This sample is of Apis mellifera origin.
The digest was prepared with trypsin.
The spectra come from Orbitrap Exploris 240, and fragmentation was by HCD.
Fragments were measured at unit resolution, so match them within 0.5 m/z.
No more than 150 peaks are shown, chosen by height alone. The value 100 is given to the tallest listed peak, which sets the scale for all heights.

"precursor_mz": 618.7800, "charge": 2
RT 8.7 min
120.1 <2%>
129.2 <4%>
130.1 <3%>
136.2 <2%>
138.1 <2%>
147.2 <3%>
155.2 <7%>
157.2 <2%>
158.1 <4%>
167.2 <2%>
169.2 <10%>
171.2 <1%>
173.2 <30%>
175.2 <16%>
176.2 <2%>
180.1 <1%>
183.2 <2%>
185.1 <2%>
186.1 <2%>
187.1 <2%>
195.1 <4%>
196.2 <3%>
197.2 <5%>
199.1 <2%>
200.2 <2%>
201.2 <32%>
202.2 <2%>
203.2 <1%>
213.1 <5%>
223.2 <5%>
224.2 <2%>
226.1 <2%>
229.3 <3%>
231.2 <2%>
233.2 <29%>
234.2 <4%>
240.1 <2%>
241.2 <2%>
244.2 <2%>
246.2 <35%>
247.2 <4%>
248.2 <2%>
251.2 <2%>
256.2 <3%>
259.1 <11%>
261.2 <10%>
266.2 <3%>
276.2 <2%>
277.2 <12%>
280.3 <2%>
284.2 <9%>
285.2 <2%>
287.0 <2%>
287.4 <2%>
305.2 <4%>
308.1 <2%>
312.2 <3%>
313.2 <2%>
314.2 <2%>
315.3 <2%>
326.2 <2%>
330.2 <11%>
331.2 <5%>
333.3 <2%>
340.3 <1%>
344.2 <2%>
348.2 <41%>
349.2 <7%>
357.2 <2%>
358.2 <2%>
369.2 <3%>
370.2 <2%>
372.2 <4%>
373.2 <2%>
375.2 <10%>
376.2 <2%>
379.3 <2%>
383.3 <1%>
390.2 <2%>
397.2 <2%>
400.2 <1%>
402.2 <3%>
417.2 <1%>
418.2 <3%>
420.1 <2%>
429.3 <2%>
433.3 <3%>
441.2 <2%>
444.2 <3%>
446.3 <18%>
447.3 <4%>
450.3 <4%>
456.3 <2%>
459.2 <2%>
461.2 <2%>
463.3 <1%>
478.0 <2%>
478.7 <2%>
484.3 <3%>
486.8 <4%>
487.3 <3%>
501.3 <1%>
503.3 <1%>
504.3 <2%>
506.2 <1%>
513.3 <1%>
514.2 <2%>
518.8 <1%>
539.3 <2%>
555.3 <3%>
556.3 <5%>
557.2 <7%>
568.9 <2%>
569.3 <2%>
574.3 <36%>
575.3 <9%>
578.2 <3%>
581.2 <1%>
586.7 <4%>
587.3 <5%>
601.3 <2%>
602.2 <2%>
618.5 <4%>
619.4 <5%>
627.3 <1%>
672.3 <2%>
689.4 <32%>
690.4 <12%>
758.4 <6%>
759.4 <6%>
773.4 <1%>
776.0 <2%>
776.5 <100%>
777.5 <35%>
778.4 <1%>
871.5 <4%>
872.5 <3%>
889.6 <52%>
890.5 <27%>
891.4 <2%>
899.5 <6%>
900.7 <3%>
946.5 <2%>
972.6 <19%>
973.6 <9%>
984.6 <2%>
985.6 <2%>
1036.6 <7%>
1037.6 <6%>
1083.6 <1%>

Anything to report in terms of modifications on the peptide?
Yes, namely oxidation on M3.

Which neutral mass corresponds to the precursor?
Taking the proton mass 1.00728 off the m/z and then multiplying by 2 gives 1235.545 Da.

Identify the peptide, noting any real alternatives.
AEM(+15.99)LSDQAEAR (99%)

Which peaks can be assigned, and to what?
y1-H2O = 157.2; a2 = 173.2; y1 = 175.2; b2 = 201.2; y2-NH3 = 229.3; y2 = 246.2; b3-H2O = 330.2; b3 = 348.2; y3-H2O = 357.2; y3 = 375.2; y3 iso1 = 376.2; y4-NH3 = 429.3; a4 = 433.3; y4 = 446.3; y4 iso1 = 447.3; y5-H2O = 556.3; y5 = 574.3; y5 iso1 = 575.3; y6 = 689.4; y6 iso1 = 690.4; y7-H2O = 758.4; y7-NH3 = 759.4; y7 = 776.5; y7 iso1 = 777.5; y8-H2O = 871.5; y8 = 889.6; y8 iso1 = 890.5; y9 = 1036.6; y9 iso1 = 1037.6

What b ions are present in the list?
b2 and b3.

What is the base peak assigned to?
Assignment for m/z 776.5: y7, i.e. the last 7 residues (SDQAEAR), charge 1+.

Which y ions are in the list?
y1, y2, y3, y4, y5, y6, y7, y8 and y9.

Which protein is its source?
Ribosomal protein L19 (rpl19, A0A7M7LQA9), residues 152 to 162.